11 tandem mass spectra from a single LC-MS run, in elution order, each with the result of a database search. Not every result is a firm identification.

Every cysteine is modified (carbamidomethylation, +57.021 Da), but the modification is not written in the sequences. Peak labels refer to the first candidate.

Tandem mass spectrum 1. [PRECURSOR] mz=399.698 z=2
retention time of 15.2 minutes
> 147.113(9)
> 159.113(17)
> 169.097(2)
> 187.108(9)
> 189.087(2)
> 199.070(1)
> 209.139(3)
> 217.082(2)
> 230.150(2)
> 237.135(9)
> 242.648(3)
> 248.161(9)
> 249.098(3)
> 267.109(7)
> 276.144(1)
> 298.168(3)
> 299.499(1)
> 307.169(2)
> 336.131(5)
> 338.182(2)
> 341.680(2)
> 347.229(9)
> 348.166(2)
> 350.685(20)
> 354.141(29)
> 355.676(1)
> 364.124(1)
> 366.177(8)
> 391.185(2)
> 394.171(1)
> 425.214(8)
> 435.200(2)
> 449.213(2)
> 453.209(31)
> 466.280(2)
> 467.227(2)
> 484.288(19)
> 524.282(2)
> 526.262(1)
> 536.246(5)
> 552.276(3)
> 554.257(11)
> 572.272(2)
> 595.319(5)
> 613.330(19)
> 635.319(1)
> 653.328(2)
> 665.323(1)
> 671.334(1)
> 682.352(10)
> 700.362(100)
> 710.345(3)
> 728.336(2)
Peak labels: no assignments
Best match: not identified

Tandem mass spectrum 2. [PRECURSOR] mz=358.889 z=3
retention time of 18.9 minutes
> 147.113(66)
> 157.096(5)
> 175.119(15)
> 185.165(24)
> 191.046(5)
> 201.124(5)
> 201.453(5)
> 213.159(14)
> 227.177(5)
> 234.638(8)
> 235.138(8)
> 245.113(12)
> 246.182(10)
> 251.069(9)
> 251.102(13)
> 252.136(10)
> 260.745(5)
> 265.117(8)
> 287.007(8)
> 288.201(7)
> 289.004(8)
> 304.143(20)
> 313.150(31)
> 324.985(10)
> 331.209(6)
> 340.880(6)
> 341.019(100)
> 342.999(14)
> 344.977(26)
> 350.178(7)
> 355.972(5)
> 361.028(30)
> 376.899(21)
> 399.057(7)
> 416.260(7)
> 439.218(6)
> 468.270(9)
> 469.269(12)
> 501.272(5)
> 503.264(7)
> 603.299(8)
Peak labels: no assignments
Best match: unassigned

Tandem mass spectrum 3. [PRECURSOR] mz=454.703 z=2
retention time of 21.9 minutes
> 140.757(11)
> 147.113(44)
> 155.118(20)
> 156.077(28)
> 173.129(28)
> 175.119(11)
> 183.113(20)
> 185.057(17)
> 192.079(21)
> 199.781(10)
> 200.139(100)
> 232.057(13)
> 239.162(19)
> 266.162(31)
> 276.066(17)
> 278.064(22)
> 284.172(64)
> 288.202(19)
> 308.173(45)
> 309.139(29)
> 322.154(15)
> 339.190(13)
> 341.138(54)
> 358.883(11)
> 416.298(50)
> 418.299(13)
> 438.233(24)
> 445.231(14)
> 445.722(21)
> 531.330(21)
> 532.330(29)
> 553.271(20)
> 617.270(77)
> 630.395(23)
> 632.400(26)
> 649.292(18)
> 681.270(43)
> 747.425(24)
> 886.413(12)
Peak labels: no assignments
Best match: not identified

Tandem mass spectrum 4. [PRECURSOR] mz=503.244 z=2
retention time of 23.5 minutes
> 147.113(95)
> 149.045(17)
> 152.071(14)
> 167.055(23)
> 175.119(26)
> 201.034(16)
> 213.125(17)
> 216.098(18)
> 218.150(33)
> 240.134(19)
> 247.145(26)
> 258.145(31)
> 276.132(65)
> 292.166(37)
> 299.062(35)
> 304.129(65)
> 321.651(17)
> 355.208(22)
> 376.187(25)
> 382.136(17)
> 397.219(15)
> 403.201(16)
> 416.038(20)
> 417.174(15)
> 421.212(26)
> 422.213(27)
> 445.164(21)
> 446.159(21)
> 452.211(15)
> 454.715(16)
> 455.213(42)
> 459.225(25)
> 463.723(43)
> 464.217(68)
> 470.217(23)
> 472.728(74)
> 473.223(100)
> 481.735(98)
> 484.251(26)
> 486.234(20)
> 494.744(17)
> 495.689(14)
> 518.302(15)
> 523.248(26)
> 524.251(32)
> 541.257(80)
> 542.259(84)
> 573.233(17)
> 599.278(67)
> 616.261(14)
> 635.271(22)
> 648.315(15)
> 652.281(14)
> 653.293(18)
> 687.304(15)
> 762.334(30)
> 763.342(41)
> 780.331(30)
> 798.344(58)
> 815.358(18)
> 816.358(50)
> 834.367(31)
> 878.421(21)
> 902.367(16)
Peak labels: no assignments
Best match: no reliable match

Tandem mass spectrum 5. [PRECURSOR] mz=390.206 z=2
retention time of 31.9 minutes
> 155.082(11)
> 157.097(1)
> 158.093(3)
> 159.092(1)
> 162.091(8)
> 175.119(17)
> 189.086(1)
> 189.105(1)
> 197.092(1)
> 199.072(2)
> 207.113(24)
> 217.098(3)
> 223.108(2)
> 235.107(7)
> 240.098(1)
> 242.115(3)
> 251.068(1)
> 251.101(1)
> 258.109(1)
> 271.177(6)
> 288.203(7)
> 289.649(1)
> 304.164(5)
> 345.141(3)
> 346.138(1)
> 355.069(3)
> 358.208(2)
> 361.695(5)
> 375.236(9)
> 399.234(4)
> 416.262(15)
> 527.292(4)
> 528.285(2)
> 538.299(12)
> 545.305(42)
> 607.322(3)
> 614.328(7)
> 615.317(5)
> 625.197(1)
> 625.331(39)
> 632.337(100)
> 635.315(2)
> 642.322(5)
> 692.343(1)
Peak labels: 625.33 is y(5); 175.12 is y(1); 538.30 is y(4); 155.08 is b(2); 375.24 is y(3); 288.20 is y(2); 271.18 is y(2)-17; 361.70 is y(6)^2+; 304.16 is y(5)-18^2+; 158.09 is y(1)-17; 242.12 is b(3); 607.32 is y(5)-18; 358.21 is y(3)-17
Best match: GPSYSLR
Estimated confidence: very likely, 95%
Explained intensity: 32%
Backbone bonds with an ion: 6 of 6

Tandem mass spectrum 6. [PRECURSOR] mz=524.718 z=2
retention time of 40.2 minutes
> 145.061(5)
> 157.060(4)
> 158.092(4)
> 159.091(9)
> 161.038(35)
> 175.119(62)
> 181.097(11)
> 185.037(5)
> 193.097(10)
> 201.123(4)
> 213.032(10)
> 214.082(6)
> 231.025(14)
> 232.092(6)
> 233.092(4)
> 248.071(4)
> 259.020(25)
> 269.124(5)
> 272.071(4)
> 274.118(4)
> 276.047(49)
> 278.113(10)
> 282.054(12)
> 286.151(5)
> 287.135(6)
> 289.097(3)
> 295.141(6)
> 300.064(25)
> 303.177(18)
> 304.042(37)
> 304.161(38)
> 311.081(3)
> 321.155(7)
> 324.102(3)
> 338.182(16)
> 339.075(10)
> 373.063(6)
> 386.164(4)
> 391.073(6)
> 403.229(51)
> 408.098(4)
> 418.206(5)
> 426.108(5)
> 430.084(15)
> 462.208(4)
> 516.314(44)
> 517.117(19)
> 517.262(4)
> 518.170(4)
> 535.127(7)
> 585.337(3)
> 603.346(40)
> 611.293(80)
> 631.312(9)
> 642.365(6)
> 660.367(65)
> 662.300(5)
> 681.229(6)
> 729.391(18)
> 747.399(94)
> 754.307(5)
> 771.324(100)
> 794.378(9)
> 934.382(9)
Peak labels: 771.32 is y(5); 611.29 is y(4); 175.12 is y(1); 338.18 is y(2); 278.11 is b(3); 934.38 is y(6); 159.09 is immonium W; 321.16 is y(2)-17; 158.09 is y(1)-17; 386.16 is y(5)^2+
Best match: GGYCSWYR
Estimated confidence: likely, 80%
Other candidates: other (long shot, 20%)

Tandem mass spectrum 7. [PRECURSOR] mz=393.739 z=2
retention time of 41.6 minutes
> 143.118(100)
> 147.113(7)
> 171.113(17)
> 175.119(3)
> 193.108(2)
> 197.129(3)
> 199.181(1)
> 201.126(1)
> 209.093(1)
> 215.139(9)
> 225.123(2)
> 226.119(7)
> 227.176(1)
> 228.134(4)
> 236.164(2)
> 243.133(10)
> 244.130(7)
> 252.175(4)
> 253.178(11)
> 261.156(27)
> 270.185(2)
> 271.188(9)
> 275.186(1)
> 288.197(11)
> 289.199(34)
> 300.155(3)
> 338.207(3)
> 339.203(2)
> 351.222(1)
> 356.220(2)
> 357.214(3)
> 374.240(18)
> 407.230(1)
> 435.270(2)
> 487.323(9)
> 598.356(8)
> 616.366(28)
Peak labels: 143.12 is a(2); 616.37 is y(5); 261.16 is y(2); 374.24 is y(3); 171.11 is b(2); 243.13 is int IE; 487.32 is y(4); 215.14 is int IE-28; 598.36 is y(5)-18; 147.11 is y(1); 244.13 is y(2)-17; 228.13 is int LN; 357.21 is y(3)-17; 300.16 is b(3); 356.22 is y(6)-18^2+; 225.12 is int IE-18; 199.18 is int IL-28; 227.18 is int IL
Best match: GIEILNK
Estimated confidence: very likely, 85%
Other candidates: other (long shot, 15%)
Explained intensity: 72%
Backbone bonds with an ion: 5 of 6
From protein: Inter-alpha-trypsin inhibitor heavy chain H1 (Itih1, Q61702)

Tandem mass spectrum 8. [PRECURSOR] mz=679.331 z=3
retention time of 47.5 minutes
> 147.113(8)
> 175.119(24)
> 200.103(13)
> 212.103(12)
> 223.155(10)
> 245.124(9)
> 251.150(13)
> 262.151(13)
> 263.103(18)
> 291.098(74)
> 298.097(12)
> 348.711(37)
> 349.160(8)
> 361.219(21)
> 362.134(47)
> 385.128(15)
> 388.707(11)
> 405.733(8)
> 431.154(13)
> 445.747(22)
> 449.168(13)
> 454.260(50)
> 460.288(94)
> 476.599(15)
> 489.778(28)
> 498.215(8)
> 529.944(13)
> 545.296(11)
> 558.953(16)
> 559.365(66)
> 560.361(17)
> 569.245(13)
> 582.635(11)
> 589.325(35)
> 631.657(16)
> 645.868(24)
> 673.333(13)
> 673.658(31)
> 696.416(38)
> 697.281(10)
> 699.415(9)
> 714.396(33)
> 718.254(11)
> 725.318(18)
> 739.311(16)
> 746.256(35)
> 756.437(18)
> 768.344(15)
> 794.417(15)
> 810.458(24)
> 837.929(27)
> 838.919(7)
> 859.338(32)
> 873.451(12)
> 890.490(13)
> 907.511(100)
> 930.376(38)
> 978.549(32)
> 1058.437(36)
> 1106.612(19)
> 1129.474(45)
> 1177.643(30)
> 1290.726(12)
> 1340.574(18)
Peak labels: no assignments
Best match: no reliable match

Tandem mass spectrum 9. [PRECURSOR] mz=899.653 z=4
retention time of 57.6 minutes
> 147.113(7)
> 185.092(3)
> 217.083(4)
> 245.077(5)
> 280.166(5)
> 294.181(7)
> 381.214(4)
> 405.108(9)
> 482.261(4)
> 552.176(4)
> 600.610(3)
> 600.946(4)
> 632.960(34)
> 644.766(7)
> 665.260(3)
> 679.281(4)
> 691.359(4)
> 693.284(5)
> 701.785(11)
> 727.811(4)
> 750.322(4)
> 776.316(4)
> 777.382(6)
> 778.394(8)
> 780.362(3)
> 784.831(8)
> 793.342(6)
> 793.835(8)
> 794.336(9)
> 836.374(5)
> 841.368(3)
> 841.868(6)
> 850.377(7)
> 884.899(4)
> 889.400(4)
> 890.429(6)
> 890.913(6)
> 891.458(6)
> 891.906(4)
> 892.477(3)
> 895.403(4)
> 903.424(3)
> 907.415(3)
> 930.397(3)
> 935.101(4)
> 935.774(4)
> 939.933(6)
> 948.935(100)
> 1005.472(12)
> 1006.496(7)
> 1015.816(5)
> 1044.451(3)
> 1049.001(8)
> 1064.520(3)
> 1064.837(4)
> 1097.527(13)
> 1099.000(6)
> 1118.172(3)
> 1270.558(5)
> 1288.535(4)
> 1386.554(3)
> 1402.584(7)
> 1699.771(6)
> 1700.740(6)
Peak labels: no assignments
Best match: no confident match

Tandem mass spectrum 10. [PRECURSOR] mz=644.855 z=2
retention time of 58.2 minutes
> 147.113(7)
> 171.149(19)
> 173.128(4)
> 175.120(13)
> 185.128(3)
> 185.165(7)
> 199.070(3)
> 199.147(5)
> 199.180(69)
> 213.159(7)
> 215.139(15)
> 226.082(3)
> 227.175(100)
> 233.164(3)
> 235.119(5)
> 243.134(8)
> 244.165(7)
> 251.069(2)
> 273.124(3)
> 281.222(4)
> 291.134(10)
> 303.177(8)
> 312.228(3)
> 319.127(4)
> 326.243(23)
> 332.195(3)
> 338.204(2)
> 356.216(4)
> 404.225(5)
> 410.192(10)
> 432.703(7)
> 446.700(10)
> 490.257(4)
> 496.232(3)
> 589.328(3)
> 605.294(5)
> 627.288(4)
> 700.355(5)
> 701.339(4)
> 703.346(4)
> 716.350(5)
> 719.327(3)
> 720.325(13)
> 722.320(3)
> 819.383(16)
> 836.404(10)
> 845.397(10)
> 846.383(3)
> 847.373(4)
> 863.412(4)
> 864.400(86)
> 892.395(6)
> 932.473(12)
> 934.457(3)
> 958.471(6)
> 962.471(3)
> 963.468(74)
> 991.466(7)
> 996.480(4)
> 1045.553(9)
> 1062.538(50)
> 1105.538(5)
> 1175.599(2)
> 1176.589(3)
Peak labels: no assignments
Best match: no peptide assigned
Seems to contain ions of: LAFIENLCGPR, 2+, precursor 645.34. Ions: 175.12 is y(1); 185.13 is b(2); 332.20 is b(3); 716.35 is y(6); 845.40 is y(7); 958.47 is y(8); 1176.59 is y(10)

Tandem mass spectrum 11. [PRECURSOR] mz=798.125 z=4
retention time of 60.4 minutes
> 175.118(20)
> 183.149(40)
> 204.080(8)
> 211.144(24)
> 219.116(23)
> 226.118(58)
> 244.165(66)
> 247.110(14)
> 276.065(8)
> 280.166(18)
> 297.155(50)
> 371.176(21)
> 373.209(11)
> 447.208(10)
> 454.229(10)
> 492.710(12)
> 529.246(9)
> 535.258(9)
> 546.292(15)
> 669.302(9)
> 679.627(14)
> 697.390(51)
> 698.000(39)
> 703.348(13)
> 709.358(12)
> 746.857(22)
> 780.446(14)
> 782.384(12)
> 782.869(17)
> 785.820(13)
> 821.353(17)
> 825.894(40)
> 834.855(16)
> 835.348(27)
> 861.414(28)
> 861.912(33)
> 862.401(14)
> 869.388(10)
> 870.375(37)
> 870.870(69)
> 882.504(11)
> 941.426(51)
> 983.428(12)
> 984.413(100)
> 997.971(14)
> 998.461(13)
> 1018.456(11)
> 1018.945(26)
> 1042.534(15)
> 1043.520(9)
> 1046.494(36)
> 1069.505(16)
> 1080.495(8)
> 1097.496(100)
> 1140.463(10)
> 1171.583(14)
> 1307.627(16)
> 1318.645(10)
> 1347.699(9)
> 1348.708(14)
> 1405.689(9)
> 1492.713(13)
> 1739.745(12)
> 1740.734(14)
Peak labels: no assignments
Best match: not identified

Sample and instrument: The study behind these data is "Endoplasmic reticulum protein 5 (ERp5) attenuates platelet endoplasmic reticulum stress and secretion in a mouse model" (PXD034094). Sample from Mus musculus. The study asks how loss of the intracellular protein disulphide isomerase ERp5 (Pdia6) affects platelet ER stress and secretion, using mice with a platelet-specific ERp5 knockout (Pf4Cre+/ERp5fl/fl) and wild-type controls. Platelet lysates and thrombin-activated releasates were profiled by label-free proteomics. Enzyme used for proteolysis: trypsin. The peptide ions were fragmented by HCD; the mass spectrometer was Q Exactive HF.